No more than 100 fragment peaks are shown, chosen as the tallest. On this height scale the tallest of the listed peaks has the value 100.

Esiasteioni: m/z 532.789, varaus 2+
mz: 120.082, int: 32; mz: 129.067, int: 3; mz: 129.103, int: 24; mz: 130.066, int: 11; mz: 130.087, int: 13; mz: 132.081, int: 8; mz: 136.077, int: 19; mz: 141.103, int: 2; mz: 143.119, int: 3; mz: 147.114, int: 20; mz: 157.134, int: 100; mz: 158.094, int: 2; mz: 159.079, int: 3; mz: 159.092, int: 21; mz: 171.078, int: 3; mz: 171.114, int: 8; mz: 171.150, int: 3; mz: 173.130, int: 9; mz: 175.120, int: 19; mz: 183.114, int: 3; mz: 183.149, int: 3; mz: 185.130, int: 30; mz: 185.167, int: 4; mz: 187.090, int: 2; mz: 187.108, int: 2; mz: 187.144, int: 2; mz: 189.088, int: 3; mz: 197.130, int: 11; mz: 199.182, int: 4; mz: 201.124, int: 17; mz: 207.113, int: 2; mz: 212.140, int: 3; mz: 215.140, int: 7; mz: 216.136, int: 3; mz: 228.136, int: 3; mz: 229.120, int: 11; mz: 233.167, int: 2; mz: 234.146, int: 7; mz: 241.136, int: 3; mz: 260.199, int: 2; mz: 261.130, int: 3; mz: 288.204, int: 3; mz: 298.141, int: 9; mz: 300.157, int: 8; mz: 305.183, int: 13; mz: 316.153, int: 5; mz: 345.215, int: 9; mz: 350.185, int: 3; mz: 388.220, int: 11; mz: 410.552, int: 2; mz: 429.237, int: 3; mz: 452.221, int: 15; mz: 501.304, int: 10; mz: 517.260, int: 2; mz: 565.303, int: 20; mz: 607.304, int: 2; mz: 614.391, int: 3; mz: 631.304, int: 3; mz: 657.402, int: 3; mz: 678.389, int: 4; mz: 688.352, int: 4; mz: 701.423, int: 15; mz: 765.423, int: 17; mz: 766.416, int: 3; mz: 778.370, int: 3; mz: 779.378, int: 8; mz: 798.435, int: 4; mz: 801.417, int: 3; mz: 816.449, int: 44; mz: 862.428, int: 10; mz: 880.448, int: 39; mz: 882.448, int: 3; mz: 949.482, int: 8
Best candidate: ALDSLLM(+15.99)ASK
P(correct): 99%
Modifications: oxidation on M7
Share of listed intensity explained: 65%
Order not fixed by the main ion series: A1-L2
Fragment matches: 157.134: a2 | 816.449: y8-CH4SO | 880.448: y8 | 185.130: b2 | 129.103: y1-H2O | 565.303: y5 | 147.114: y1 | 201.124: SL internal | 765.423: y7 | 701.423: y7-CH4SO | 452.221: y4 | 130.087: y1-NH3 | 305.183: y3 | 229.120: LD internal | 388.220: y4-CH4SO | 862.428: y8-H2O | 501.304: y5-CH4SO | 298.141: LDS-H2O internal | 173.130: SL-CO internal | 300.157: b3 | 234.146: y2 | 316.153: LDS internal | 678.389: y6 | 429.237: LDSL internal | 159.079: AS internal | 614.391: y6-CH4SO | 183.114: SL-H2O internal | 216.136: y2-H2O | 261.130: LM(+15.99) internal

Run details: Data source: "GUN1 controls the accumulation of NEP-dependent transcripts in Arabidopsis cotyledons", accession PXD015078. In terms of species, the sample is from Arabidopsis thaliana. Sample conditions: strain: Col-0; genotype: wild type; material: seedlings (cotyledons); treatment: lincomycin; time: 6 days after sowing; extract: soluble protein fraction. Protease: trypsin. Acquisition instrument: Q Exactive.